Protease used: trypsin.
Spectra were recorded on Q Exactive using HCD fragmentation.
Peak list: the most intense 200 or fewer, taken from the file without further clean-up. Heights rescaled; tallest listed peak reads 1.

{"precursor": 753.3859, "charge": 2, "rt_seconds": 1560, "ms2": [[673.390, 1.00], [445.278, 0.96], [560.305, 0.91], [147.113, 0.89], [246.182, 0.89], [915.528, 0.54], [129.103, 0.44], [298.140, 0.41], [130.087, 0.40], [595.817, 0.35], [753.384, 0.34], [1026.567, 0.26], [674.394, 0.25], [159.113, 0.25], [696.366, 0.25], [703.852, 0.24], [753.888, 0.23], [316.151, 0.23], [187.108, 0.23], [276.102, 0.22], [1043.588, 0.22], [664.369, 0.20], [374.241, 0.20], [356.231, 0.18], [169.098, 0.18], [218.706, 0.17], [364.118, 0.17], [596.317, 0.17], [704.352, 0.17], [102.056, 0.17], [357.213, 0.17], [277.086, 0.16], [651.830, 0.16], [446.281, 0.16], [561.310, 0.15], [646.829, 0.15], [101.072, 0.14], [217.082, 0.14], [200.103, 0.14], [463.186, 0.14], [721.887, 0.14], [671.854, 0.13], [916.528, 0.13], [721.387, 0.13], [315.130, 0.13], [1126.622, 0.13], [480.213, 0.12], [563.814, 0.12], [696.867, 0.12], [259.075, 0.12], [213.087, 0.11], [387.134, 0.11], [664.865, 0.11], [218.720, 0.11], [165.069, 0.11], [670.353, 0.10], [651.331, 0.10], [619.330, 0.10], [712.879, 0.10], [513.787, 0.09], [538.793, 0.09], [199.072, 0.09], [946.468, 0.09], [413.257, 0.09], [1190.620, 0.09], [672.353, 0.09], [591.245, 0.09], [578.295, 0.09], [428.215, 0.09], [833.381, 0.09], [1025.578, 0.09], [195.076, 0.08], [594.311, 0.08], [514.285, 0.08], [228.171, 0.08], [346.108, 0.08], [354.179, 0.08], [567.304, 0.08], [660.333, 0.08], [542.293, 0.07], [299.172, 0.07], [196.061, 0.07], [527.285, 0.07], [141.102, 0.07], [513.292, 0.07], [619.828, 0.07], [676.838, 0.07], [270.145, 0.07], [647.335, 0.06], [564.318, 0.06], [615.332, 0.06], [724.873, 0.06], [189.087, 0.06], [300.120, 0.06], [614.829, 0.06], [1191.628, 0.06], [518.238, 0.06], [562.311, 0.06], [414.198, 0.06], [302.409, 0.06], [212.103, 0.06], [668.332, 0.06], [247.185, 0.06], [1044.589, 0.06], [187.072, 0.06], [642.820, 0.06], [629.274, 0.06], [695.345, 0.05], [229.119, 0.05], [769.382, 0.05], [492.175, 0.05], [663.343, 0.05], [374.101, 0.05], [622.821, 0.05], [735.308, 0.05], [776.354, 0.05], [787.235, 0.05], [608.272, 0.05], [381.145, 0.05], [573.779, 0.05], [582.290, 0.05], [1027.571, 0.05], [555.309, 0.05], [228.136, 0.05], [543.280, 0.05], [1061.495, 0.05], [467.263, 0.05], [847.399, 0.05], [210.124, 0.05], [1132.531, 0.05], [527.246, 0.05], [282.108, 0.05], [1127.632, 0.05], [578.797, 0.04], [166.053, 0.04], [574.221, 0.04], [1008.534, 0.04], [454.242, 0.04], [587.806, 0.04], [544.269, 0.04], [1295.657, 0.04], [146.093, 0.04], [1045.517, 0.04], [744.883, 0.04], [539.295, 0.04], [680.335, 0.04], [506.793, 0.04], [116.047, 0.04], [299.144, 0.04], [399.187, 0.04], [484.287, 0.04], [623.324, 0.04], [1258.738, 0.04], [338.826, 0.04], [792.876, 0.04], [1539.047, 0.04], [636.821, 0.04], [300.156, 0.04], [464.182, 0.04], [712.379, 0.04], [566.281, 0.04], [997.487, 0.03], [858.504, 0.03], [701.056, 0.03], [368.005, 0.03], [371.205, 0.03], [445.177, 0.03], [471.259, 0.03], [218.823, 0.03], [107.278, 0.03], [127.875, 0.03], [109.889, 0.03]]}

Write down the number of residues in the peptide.
A total of 12 residues.

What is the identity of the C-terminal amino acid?
K (lysine).

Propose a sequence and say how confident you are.
VSEM[Oxidation]QK[GG]LDAQVK
Probability correct: 99%

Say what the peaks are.
101.072 (Imm-Q), 102.056 (Imm-E), 129.103 (y1-H2O), 130.087 (y1-NH3), 147.113 (y1), 159.113 (a2), 169.098 (b2-H2O), 187.072 (internal DA), 187.108 (b2), 189.087 (internal SE-CO), 199.072 (internal SE-H2O), 200.103 (internal AQ), 217.082 (internal SE), 228.136 (internal QV), 228.171 (y2-H2O), 229.119 (internal LD), 246.182 (y2), 247.185 (y2 isotope), 259.075 (internal EM[Oxidation]-H2O), 276.102 (internal M[Oxidation]Q), 277.086 (internal EM[Oxidation]), 298.140 (b3-H2O), 299.144 (b3-H2O isotope), 299.172 (internal AQV), 300.156 (internal LDA), 315.130 (internal DAQ), 316.151 (b3), 346.108 (internal SEM[Oxidation]-H2O), 356.231 (y3-H2O), 357.213 (y3-NH3), 364.118 (internal SEM[Oxidation]), 371.205 (internal QK[GG]), 374.241 (y3), 399.187 (b4-CH4SO), 414.198 (internal DAQV), 428.215 (internal LDAQ), 445.177 (b4-H2O), 445.278 (y4), 446.281 (y4 isotope), 463.186 (b4), 471.259 (internal K[GG]LD), 484.287 (internal QK[GG]L), 492.175 (internal SEM[Oxidation]Q), 513.292 (y8-H2O++), 513.787 (y8-NH3++), 514.285 (y8-NH3++ isotope), 518.238 (internal M[Oxidation]QK[GG]), 527.246 (b5-CH4SO), 542.293 (y5-H2O), 543.280 (y5-NH3), 560.305 (y5), 561.310 (y5 isotope), 562.311 (y5 2nd isotope), 563.814 (y9-CH4SO++), 564.318 (y9-CH4SO++ isotope), 574.221 (b5-NH3), 591.245 (b5), 595.817 (y9++), 596.317 (y9++ isotope), 651.331 (y10-H2O++), 651.830 (y10-NH3++), 660.333 (y10++), 671.854 (y11-CH4SO++), 672.353 (y11-CH4SO++ isotope), 673.390 (y6), 674.394 (y6 isotope), 680.335 (b11++), 695.345 (y11-NH3++), 703.852 (y11++), 704.352 (y11++ isotope), 721.387 (precursor-CH4SO++), 721.887 (precursor-CH4SO++ isotope), 753.384 (precursor++), 753.888 (precursor++ isotope), 769.382 (b6-CH4SO), 833.381 (b6), 915.528 (y7), 916.528 (y7 isotope), 946.468 (b7), 1025.578 (y8-H2O), 1026.567 (y8-NH3), 1027.571 (y8-NH3 isotope), 1043.588 (y8), 1044.589 (y8 isotope), 1061.495 (b8), 1126.622 (y9-CH4SO), 1127.632 (y9-CH4SO isotope), 1132.531 (b9), 1190.620 (y9), 1191.628 (y9 isotope), 1295.657 (b11-CH4SO)

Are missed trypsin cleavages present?
Missed sites: 0.